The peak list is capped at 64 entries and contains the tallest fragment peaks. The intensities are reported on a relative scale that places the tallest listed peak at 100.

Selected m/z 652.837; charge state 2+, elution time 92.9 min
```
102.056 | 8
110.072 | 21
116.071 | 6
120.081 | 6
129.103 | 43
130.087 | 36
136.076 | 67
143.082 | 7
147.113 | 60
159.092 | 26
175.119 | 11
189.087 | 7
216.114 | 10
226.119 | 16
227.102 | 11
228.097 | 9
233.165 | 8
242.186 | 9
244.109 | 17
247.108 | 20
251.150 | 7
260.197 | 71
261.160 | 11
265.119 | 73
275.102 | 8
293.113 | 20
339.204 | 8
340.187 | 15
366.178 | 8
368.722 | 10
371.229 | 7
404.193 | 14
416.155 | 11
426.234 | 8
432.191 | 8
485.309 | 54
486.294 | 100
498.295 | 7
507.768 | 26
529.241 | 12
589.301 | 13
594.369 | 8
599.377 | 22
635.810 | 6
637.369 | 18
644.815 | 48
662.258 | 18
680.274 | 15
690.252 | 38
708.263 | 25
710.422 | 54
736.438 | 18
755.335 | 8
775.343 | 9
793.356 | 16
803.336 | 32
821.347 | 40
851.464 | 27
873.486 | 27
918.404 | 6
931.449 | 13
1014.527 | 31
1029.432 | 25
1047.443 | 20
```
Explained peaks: 147.113 [y1 +K], 260.197 [y2 +I], 485.309 [y4 +PQ], 710.422 [y6 +PQ], 873.486 [y7 +Y], 189.087 [b2 +ST], 432.191 [b4 +GW], 129.103 [y1-H2O], 130.087 [y1-NH3], 242.186 [y2-H2O], 371.229 [y3-NH3], 228.097 [b3-H2O], 803.336 [b7-NH3], 404.193 [a4], 339.204 [internal PQI], 136.076 [imm. Y], 159.092 [imm. W]
Peptide: STGWYPQPQIK
Chance of being right: 99%
Not ruled out: -
Formula: C61H89N15O17; Explained intensity: 38%; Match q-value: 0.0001; From protein: Butyrophilin subfamily 3 member A3 (BTN3A3, O00478); Observed mass: 1303.659 Da; Order not shown by the fragments: S1-T2, G3-W4, P6-Q7, P8-Q9

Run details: The material is from Homo sapiens. Experimental condition: material: brain tissue; clinical group: idiopathic Parkinson's disease. Proteins were cut into peptides with trypsin. The peptide ions were fragmented by HCD; the mass spectrometer was Q Exactive HF.